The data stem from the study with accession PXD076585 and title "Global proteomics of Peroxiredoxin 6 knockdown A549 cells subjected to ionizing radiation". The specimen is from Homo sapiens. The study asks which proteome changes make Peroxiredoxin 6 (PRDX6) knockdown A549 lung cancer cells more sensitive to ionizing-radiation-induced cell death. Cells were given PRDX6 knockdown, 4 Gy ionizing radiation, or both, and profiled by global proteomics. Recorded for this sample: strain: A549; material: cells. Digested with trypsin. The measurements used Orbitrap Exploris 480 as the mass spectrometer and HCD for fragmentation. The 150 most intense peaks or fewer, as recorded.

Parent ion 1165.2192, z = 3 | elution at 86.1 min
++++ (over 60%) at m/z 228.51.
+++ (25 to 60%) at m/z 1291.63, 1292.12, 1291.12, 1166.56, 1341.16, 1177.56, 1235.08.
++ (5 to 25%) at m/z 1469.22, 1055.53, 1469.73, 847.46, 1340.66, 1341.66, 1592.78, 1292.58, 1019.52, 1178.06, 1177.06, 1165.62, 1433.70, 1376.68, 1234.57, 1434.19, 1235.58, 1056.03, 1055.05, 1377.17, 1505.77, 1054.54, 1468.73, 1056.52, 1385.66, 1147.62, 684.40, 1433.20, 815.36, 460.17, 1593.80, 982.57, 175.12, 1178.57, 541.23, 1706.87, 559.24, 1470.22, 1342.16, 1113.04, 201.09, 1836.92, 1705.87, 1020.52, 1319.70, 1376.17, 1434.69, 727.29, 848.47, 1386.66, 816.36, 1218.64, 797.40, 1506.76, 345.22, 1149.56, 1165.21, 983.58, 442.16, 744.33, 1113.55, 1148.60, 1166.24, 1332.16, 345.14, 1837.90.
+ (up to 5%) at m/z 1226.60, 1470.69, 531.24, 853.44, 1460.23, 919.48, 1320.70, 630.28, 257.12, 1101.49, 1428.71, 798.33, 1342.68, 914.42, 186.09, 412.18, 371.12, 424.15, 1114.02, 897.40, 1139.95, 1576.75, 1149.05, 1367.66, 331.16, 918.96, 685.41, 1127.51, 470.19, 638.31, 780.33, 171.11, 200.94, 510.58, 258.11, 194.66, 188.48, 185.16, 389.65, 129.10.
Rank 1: no reliable match
Precursor neutral mass: 3492.636 Da